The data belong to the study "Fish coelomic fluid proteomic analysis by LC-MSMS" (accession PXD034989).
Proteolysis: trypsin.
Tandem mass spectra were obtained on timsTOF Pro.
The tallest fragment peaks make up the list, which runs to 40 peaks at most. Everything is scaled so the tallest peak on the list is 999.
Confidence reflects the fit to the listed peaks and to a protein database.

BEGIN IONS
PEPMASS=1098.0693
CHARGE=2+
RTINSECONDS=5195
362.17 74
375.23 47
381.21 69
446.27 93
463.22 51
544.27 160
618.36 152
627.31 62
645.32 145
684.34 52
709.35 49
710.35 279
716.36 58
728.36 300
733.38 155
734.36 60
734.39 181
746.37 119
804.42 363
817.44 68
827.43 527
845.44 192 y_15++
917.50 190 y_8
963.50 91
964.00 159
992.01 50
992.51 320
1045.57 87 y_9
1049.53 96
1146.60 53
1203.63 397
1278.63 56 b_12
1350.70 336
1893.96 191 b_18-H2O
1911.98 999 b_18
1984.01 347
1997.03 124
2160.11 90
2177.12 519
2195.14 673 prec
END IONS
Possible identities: {"AVTSFSLSDLEQGKVSYVHK": 0.60}